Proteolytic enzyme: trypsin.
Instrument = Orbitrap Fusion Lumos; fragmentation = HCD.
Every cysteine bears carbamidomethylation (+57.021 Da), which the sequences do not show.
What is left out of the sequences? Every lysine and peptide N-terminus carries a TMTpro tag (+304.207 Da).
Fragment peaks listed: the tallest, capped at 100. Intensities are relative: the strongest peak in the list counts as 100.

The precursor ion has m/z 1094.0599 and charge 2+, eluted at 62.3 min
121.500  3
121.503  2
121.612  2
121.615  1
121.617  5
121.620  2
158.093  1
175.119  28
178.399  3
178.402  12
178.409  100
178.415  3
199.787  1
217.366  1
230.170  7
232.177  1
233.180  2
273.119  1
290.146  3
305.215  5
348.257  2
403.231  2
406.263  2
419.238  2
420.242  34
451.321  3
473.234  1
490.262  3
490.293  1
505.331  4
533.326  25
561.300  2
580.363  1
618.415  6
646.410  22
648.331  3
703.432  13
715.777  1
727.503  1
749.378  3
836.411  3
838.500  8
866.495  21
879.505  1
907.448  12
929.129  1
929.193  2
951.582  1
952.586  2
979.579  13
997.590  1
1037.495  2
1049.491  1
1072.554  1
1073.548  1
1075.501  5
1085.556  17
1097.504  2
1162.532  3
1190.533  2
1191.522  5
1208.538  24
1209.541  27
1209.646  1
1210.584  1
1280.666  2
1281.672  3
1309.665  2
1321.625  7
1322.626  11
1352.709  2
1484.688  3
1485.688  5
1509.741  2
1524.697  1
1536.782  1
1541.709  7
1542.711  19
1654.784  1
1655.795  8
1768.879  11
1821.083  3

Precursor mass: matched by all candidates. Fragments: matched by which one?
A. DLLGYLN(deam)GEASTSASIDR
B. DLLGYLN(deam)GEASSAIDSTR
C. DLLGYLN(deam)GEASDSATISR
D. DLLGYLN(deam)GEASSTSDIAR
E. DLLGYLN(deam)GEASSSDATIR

DLLGYLN(deam)GEASTSASIDR, listed as A.

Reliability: probable
Fragment matches:
175.119,y1
290.146,y2
403.231,y3
490.262,y4
561.300,y5
648.331,y6
749.378,y7
836.411,y8
907.448,y9
1208.538,y12
1321.625,y13
1484.688,y14
1541.709,y15
1654.784,y16
420.242,b1
533.326,b2
646.410,b3
703.432,b4
866.495,b5
979.579,b6
1280.666,b9
158.093,y1-NH3
273.119,y2-NH3
473.234,y4-NH3
1075.501,y11-H2O
1190.533,y12-H2O
1191.522,y12-NH3
505.331,a2
618.415,a3
838.500,a5
951.582,a6
1085.556,parent-NH3++
305.215,cleaved tag
1209.541,y12 13C
1281.672,b9 13C
1322.626,y13 13C